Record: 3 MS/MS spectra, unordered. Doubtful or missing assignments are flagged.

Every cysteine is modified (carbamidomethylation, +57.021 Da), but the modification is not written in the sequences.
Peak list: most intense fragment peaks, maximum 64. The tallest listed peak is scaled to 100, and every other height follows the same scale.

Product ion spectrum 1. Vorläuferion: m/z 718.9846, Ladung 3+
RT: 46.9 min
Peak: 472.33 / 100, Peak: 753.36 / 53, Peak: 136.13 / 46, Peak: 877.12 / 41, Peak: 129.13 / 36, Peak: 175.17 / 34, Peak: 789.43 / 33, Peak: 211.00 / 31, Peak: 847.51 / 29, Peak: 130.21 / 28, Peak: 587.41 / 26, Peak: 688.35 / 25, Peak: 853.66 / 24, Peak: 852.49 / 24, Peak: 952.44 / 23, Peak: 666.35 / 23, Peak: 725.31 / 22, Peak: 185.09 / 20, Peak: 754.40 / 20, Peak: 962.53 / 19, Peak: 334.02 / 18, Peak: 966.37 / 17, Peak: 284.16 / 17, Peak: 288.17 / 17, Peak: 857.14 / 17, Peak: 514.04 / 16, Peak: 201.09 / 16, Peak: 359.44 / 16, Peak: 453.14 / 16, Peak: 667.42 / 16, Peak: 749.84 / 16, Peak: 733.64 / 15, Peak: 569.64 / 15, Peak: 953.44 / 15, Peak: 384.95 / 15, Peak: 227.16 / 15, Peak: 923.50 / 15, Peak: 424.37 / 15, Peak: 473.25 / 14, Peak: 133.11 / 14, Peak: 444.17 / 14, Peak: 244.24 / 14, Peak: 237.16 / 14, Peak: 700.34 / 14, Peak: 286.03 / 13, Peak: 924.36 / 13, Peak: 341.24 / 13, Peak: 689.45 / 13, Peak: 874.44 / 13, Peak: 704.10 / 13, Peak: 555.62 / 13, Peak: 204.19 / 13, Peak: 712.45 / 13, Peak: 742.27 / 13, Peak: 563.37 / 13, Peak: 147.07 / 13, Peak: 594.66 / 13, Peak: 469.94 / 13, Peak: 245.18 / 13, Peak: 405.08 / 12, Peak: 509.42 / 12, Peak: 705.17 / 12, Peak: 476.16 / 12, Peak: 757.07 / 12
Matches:
1) AAGGGGGGGGGGGGGGGGGGVGGGGAGGGAGGGR (45%)
2) another sequence or form (55%)
Assigned peaks: b4++ at 129.13; y1 at 175.17; b32++ at 962.53

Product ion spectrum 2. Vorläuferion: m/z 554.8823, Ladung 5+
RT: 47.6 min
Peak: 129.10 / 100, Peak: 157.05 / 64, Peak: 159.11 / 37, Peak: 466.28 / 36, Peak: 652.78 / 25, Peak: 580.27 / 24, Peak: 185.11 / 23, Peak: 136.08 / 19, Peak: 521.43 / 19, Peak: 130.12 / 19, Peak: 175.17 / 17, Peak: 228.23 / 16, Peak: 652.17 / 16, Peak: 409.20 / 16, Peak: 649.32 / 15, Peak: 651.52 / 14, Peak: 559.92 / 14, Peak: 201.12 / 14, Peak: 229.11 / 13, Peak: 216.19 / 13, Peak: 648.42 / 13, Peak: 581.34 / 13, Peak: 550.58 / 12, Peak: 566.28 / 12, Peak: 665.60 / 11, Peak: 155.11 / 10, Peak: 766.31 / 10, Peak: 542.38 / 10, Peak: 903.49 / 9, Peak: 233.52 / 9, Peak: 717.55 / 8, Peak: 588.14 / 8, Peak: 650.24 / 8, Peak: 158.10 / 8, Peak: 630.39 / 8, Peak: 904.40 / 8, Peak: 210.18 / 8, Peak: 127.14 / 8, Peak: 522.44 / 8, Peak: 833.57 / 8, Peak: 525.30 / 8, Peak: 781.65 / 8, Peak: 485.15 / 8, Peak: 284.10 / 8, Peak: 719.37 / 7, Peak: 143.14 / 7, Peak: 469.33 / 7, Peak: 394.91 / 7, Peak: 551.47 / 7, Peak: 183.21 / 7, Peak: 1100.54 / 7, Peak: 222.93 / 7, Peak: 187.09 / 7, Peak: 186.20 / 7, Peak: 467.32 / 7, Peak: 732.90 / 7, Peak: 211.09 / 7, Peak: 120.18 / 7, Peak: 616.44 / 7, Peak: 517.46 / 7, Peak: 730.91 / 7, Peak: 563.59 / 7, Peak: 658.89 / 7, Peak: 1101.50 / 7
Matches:
1) GVALADFNRDGKVDIVYGNWNGPHR (90%)
Assigned peaks: immonium F at 120.18; a2 at 129.10; immonium Y at 136.08; b2 at 157.05; immonium W at 159.11; y1 at 175.17; b3-H2O at 210.18; b3 at 228.23; y3 at 409.20; y4 at 466.28; y4 isotope at 467.32; y8++ at 469.33; y5 at 580.27; y6 at 766.31; y9 at 1100.54

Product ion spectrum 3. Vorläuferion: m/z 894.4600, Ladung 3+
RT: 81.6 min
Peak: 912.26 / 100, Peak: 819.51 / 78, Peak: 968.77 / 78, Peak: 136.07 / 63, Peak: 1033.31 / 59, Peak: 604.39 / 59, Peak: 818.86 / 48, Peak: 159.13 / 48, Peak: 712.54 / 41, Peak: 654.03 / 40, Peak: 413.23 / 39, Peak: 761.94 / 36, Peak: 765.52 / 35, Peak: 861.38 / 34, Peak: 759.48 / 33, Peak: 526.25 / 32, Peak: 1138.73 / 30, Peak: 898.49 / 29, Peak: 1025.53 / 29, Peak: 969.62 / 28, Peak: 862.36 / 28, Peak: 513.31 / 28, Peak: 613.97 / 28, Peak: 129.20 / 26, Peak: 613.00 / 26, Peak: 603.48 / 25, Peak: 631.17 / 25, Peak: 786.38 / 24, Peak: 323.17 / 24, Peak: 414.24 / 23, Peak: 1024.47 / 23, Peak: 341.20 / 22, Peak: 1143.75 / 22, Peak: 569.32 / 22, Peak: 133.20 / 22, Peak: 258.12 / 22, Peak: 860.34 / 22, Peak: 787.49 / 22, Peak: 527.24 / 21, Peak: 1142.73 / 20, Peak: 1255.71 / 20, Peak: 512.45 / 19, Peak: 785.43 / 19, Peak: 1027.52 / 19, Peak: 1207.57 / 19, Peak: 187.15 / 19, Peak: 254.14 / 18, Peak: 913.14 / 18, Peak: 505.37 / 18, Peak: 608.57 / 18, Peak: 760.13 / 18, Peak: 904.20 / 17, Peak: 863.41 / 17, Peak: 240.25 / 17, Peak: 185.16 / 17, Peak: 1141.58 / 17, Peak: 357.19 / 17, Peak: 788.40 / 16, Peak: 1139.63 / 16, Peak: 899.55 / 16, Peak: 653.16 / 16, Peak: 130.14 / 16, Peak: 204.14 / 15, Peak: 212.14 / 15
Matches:
1) NKPGVYTKVCNYVNWIQQTIAAN (85%)
2) another sequence or form (15%)
Assigned peaks: y1 at 133.20; immonium Y at 136.07; immonium W at 159.13; y2-NH3 at 187.15; y2 at 204.14; y3-NH3 at 258.12; b3-NH3 at 323.17; b19+++ at 765.52; b14++ at 819.51; b15++ at 912.26; b16++ at 968.77; y9-NH3 at 1027.52; b17++ at 1033.31; b19-H2O++ at 1138.73; y10-NH3 at 1141.58

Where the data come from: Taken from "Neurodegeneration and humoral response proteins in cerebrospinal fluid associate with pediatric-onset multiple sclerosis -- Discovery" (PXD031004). Species sampled: Homo sapiens. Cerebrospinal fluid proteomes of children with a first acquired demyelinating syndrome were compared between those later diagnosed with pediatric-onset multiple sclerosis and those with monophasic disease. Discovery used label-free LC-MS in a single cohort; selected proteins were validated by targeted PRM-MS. Proteins were digested with trypsin. MS instrument: Orbitrap Fusion. MS2 resolution: low (0.5 m/z tolerance).